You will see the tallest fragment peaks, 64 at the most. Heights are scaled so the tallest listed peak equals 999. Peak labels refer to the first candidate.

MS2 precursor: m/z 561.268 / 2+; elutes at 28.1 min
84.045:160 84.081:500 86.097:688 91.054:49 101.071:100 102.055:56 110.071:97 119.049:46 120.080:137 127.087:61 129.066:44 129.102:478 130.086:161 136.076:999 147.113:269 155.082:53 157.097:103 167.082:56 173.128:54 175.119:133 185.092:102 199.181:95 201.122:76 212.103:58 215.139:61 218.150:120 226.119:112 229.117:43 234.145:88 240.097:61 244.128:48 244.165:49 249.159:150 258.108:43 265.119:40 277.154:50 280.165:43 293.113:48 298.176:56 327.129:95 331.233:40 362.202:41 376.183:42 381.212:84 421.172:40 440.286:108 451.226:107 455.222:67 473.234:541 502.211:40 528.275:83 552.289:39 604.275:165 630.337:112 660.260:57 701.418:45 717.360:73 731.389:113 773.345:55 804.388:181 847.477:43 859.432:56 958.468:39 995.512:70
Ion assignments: Imm-Y at 136.076, Imm-L/I at 86.097, y5 at 473.234, Imm-K-NH3 at 84.081, y1-H2O at 129.102, y1 at 147.113, y8 at 804.388, y6 at 604.275, y1-NH3 at 130.086, y9^2+ at 451.226, internal-PS-CO at 157.097, internal-PS at 185.092, internal-PGGD at 327.129, internal-SL at 201.122, y7 at 717.360, y5-H2O at 455.222, internal-GP-CO at 127.087, internal-PGG at 212.103, internal-PS-H2O at 167.082, internal-PSL at 298.176, internal-SL-CO at 173.128, internal-GP at 155.082, y2-H2O at 244.128, internal-PSL-H2O at 280.165, y4 at 376.183, y10 at 958.468
Best hit: YGPSLMPGGDK
ID confidence: confident, 99%
Formula: C49H76N12O16S
Matched intensity: 65%
Bond coverage: 8 of 10
Observed mass: 1120.521 Da
Order not shown by the fragments: G8-D10

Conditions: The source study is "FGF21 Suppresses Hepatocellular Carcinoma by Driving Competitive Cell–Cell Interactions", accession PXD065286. Sampled organism(s): Canis lupus familiaris. Experimental condition: strain: MDCK; material: cells; genotype: FLAG-tagged ASK1 stable expression with tetracycline-inducible Scrib shRNA; extract: biotin switch, anti-FLAG immunoprecipitation of ASK1, trypsin digest. The sample was digested using trypsin. Instrument for these spectra: Q Exactive.